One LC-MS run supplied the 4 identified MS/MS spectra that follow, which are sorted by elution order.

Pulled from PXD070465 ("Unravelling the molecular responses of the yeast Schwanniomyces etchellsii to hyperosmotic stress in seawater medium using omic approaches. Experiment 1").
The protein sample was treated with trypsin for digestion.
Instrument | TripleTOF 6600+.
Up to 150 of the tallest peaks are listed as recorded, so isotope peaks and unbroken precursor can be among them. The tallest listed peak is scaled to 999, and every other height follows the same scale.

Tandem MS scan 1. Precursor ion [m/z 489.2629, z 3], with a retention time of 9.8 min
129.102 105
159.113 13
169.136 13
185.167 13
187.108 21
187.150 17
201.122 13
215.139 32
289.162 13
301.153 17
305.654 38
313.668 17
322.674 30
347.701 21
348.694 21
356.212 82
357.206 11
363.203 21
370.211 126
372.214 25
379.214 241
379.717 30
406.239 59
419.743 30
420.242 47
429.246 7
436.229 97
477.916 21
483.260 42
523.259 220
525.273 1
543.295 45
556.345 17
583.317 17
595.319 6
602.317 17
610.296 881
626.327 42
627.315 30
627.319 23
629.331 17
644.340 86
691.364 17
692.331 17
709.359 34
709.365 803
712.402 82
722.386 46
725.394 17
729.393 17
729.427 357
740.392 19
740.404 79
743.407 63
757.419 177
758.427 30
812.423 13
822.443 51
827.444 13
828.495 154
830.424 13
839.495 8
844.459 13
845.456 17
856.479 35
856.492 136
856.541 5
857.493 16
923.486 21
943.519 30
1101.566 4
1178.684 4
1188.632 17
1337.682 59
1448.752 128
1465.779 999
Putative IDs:
1. KGDKNTIVSSFNR [99%]
Measured neutral mass: 1464.767 Da
Assigned peaks:
y2 289.162
y3 436.229
y4 523.259
y5 610.296
y5++ 305.654
y6 709.365
y7 822.443
y8 923.486
y10++ 583.317
y12 1337.682
b3 301.153
b4 429.246
b5 543.295
b6 644.340
b6++ 322.674
b7 757.419
b7++ 379.214
b8 856.492
b9 943.519
y6-H2O 691.364
y6-NH3 692.331
b5-H2O 525.273
b6-H2O 626.327
b6-NH3 627.315
b6-H2O++ 313.668
b7-NH3 740.392
b7-H2O++ 370.211
b8-H2O++ 419.743
b8-NH3++ 420.242
a7 729.427
a8 828.495
parent-H2O+++ 483.260
parent 1465.779
int VS-CO 159.113
int VS 187.108
int TI 215.139
b7++ isotope 379.717
b7 isotope 758.427
b8 isotope 857.493

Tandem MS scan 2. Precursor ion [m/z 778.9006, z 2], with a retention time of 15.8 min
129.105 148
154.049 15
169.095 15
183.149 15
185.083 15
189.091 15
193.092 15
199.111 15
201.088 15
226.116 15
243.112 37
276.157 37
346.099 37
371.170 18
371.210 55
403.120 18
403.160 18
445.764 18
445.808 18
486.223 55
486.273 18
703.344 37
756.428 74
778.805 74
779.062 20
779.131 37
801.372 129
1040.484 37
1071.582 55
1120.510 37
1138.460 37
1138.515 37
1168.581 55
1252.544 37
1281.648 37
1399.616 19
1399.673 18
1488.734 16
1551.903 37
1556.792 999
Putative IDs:
1. RVDDLSDPAAQLEK [90%]
Measured neutral mass: 1555.787 Da
Assigned peaks:
y2 276.157
y7 756.428
y10 1071.582
b3 371.210
b4 486.223
b7 801.372
b10 1040.484
b11 1168.581
b12 1281.648
parent 1556.792

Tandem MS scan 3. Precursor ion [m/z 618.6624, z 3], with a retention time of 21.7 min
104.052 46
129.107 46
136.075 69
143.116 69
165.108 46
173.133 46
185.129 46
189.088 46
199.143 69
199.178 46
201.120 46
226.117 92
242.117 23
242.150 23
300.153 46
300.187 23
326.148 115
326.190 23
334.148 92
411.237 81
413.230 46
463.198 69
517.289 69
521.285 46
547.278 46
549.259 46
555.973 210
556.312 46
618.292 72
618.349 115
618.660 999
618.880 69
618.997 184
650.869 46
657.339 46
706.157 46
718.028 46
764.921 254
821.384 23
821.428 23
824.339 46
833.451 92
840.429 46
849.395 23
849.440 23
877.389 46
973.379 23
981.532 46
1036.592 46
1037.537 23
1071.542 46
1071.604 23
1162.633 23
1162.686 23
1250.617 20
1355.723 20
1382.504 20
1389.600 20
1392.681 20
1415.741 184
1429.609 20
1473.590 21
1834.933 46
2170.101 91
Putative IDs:
1. STHIDLEGLTLDREVR [90%]
Measured neutral mass: 1852.965 Da
Assigned peaks:
y11++ 650.869
y12 1415.741
y13++ 764.921
y14++ 833.451
y14+++ 555.973
b2 189.088
b3 326.148
b15++ 840.429
y5-NH3 657.339
y9-NH3++ 521.285
b11-H2O 1162.633
parent+++ 618.660
y14+++ isotope 556.312
parent+++ isotope 618.997

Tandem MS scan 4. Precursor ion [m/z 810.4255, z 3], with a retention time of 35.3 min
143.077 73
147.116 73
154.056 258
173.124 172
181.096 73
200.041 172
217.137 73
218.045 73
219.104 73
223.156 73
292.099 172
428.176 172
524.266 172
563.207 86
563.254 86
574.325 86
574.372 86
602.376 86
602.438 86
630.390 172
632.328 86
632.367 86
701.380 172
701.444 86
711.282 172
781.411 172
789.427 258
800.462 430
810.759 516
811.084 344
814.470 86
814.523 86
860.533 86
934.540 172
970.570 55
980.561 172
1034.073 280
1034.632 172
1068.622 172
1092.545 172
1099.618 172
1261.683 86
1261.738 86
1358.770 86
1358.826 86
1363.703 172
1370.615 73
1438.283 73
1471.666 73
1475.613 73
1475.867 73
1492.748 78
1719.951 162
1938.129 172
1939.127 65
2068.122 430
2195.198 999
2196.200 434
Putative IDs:
1. SM(ox)GAEAFVDFLTSKDLVKDVIK [90%]
Measured neutral mass: 2428.255 Da
Assigned peaks:
y5 602.376
y6 701.444
y12 1358.826
y17 1938.129
y18++ 1034.073
y20 2195.198
y21+++ 781.411
b3 292.099
b6 563.207
b5-CH4SO 428.176
y17 isotope 1939.127
y20 isotope 2196.200